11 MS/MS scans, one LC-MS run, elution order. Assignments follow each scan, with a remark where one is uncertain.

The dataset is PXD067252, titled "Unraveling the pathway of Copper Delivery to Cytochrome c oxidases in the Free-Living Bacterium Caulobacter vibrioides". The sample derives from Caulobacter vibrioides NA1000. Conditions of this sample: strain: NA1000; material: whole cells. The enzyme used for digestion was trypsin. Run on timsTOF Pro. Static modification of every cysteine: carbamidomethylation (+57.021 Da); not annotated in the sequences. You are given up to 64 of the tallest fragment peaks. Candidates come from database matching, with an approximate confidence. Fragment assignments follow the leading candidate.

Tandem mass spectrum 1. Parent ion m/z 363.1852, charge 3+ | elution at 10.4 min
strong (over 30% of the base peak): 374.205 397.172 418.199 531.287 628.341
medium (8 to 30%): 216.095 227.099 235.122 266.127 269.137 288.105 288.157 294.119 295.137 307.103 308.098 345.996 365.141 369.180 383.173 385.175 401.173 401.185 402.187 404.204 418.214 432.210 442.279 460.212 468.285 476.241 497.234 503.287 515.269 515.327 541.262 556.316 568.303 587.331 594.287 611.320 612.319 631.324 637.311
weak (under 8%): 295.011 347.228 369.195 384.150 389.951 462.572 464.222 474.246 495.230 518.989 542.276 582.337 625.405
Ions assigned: y3 (418.20), y4 (531.29), y5 (628.34), b3 (266.13), b5 (460.21), y3-NH3 (401.17), y5-NH3 (611.32), y6-H2O^2 (374.21), a5 (432.21)
Suggested sequence: GHAGHPLNER
Reliability: 90%
Next best: none
Matched intensity: 37%
Cleavages seen: 4 of 9
From protein: Ribonuclease H (rnhA, B8H4W7)
Neutral mass: 1086.534 Da

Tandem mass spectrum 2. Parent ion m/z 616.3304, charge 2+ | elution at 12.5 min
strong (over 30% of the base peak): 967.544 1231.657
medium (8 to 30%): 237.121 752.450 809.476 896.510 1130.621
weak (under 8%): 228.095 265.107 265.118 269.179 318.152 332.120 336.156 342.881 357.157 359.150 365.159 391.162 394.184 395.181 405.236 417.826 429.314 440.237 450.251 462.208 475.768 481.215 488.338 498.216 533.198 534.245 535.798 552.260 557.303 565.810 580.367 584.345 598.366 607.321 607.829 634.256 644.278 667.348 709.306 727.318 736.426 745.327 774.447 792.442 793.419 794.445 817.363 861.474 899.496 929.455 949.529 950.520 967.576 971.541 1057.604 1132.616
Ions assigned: y6 (752.45), y7 (809.48), y7^2 (405.24), y8 (896.51), y9 (967.54), y10 (1130.62), y10^2 (565.81), b2 (265.12), b3 (336.16), b7 (745.33), b9 (929.46), y5-NH3 (598.37), y7-NH3 (792.44), y8-NH3^2 (440.24), y9-H2O (949.53), y9-NH3 (950.52), y9-NH3^2 (475.77), y10-NH3^2 (557.30), b7-H2O (727.32), a2 (237.12), prec-H2O^2 (607.32), prec-NH3^2 (607.83), prec (1231.66), internal GHQA (394.18)
Suggested sequence: TYASGHQALKR
Reliability: 99%
Next best: none
Matched intensity: 78%
Cleavages seen: 7 of 10
From protein: ABC transporter ATP-binding protein (CCNA_03483, A0A0H3CCD9)
Neutral mass: 1230.646 Da

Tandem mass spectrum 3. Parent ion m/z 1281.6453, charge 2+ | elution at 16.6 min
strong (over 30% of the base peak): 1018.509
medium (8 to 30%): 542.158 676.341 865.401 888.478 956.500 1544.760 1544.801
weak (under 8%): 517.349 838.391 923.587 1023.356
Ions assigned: y7 (956.50), y12 (1544.76), b9 (1018.51)
Suggested sequence: AM(ox)VVYDLPLNEVVFDFYDRLK
Reliability: 60%
Next best: none
Neutral mass: 2561.276 Da

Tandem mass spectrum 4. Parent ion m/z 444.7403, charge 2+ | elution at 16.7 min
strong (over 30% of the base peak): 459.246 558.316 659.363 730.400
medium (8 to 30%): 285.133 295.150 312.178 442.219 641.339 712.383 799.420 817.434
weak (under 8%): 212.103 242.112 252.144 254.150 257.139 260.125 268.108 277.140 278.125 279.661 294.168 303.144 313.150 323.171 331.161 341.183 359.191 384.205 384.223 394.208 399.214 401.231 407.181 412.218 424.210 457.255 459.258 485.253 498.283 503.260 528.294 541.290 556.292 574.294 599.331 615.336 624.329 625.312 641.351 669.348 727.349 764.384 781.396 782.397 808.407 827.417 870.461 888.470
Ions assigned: y2 (312.18), y3 (459.25), y4 (558.32), y4^2 (279.66), y5 (659.36), y6 (730.40), y7 (817.43), b4 (331.16), y2-H2O (294.17), y2-NH3 (295.15), y3-NH3 (442.22), y4-NH3 (541.29), y5-H2O (641.35), y6-H2O (712.38), y7-H2O (799.42), b3-H2O (212.10), b4-H2O (313.15), b5-H2O (412.22), prec (888.47), internal SAT-H2O (242.11), internal FH-CO (257.14), internal SAT (260.13), internal FH (285.13), internal SATV (359.19), internal VFH (384.21), internal TVFH (485.25)
Suggested sequence: ASATVFHR
Reliability: 99%
Next best: none
Matched intensity: 87%
Cleavages seen: 6 of 7
From protein: Vitamin B12 receptor (CCNA_01826, A0A0H3C7I0)
Neutral mass: 887.466 Da

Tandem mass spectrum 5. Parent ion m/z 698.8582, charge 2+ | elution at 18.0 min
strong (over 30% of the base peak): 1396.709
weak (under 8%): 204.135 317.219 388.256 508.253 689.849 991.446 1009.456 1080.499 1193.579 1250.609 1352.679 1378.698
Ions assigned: y2 (204.14), y3 (317.22), y4 (388.26), b4 (508.25), b9 (1009.46), b10 (1080.50), b11 (1193.58), b12 (1250.61), b9-H2O (991.45), prec-H2O^2 (689.85), prec (1396.71)
Suggested sequence: YTSRPSTTDALGK
Reliability: 90%
Next best: none
Matched intensity: 97%
Cleavages seen: 5 of 12
From protein: Autotransporter protein (CCNA_00290, A0A0H3C5K7)
Neutral mass: 1395.702 Da

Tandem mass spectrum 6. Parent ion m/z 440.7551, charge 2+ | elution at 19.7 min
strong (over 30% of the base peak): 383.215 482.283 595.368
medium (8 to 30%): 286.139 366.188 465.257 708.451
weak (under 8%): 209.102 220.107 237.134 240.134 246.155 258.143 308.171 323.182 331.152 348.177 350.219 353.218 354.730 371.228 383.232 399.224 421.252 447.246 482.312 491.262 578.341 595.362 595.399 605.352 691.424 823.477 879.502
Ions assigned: y2 (246.16), y3 (383.22), y4 (482.28), y5 (595.37), y6 (708.45), y6^2 (354.73), y7 (823.48), b3 (286.14), b4 (399.22), y3-NH3 (366.19), y4-NH3 (465.26), y5-NH3 (578.34), y6-NH3 (691.42), a3 (258.14), a4 (371.23), internal HA (209.10), internal VH (237.13), internal VHA (308.17), internal IVH (350.22)
Suggested sequence: GDLIVHAR
Reliability: 99%
Next best: none
Matched intensity: 89%
Cleavages seen: 6 of 7
From protein: OmpW family outer membrane cation channel (ompW, A0A0H3C811)
Neutral mass: 879.496 Da

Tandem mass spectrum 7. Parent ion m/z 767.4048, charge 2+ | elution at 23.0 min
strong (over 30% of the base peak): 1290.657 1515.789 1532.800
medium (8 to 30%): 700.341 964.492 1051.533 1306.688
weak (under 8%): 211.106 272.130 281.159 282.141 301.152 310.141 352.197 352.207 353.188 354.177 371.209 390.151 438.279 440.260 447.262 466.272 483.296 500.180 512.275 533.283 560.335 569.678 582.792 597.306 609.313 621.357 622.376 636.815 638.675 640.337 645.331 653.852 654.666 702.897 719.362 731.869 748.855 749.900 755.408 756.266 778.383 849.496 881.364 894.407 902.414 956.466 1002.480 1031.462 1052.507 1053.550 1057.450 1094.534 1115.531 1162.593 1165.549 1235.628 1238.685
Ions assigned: y4 (447.26), y5 (560.34), y9 (964.49), y10 (1051.53), y12 (1235.63), y13 (1306.69), y13^2 (653.85), b5 (483.30), y3-H2O (301.15), y12-H2O^2 (609.31), y13-NH3^2 (645.33), b2-NH3 (211.11), b3-H2O (281.16), b3-NH3 (282.14), b4-H2O (352.20), b4-NH3 (353.19), b5-NH3 (466.27), b10-H2O (956.47)
Suggested sequence: QVAAISDTSTLKDGK
Reliability: 90%
Next best: none
Matched intensity: 23%
Cleavages seen: 6 of 14
From protein: Basal-body rod modification protein FlgD (flgD, A0A0H3C6U8)
Neutral mass: 1532.795 Da

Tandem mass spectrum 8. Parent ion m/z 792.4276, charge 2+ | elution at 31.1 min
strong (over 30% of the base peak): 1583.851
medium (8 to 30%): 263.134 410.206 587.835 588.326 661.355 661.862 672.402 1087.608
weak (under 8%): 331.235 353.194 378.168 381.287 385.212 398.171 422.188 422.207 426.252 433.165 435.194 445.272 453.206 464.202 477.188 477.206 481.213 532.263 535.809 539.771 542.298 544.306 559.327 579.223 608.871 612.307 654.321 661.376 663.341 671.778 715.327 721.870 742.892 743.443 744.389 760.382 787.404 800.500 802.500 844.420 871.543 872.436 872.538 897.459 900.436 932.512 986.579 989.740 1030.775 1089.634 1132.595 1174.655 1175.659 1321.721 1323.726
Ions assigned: y3 (331.24), y5 (445.27), y6 (559.33), y7 (672.40), y8 (800.50), y9 (871.54), y10 (986.58), y11 (1087.61), y11^2 (544.31), y12 (1174.66), y12^2 (587.84), y13 (1321.72), y13^2 (661.36), y14^2 (742.89), b2 (263.13), b3 (410.21), y6-NH3 (542.30), b13-NH3^2 (654.32), prec (1583.85), internal YFS (398.17), y12 M+1 (1175.66)
Suggested sequence: VYFSTDAKINGGALK
Reliability: 99%
Next best: none
Matched intensity: 57%
Cleavages seen: 11 of 14
From protein: OmpW family outer membrane cation channel (ompW, A0A0H3C811)
Neutral mass: 1582.841 Da

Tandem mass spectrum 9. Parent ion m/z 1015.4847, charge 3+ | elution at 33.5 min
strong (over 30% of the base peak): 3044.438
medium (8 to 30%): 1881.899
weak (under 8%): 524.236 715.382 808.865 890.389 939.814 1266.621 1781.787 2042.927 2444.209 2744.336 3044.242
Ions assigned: y23 (2444.21), b16^2 (808.87), b17^2 (890.39), prec (3044.44)
Suggested sequence: DDAPAMTAGHHIGDNIYGPTPMPAVKPDR
Reliability: 60%
Next best: none
Neutral mass: 3043.432 Da

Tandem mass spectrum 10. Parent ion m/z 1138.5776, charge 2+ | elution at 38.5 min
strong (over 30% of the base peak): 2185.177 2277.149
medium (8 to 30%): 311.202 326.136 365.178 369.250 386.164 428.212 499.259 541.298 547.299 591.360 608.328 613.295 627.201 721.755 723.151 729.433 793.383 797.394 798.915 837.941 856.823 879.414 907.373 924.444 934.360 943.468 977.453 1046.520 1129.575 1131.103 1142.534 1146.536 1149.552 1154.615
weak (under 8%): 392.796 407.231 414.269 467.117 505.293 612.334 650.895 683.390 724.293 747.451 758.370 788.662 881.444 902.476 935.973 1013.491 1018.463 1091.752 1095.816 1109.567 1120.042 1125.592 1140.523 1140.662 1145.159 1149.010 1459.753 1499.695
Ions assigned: y3 (407.23), y5 (591.36), y7 (747.45), y16^2 (797.39), y22^2 (1046.52), b5 (428.21), b6 (499.26), b7 (612.33), b11-NH3 (924.44), b13-H2O (1109.57), prec-H2O^2 (1129.58)
Suggested sequence: ALGGEAIANGSSVTDDAGVALM(ox)IK
Reliability: 90%
Next best: none
Matched intensity: 12%
Cleavages seen: 8 of 23
From protein: Short-chain alcohol dehydrogenase (CCNA_02178, A0A0H3C9R0)
Neutral mass: 2275.141 Da

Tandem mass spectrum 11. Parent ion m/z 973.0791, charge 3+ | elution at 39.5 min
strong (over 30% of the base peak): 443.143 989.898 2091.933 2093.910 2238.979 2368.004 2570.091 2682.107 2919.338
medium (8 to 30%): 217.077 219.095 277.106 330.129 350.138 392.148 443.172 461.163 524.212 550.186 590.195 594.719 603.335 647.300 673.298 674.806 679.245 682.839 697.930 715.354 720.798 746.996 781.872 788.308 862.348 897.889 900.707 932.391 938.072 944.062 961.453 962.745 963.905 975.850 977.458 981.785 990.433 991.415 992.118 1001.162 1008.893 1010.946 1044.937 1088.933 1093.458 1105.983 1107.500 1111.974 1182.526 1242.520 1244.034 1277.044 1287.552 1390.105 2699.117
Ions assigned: y2 (219.10), y6 (679.25), b13^2 (647.30), b14^2 (682.84), b19^2 (932.39), b20^2 (989.90), b21 (2091.93), b22 (2238.98), b23 (2368.00), b25 (2570.09), b26 (2699.12), y3-H2O (330.13), b25-NH3^2 (1277.04), b26-NH3 (2682.11)
Suggested sequence: AALGDESVANDLHAPGDDDDLFEDSEEA
Reliability: 90%
Next best: none
Matched intensity: 40%
Cleavages seen: 9 of 27
From protein: Uncharacterized protein (CCNA_03357, A0A0H3CD23)
Neutral mass: 2916.215 Da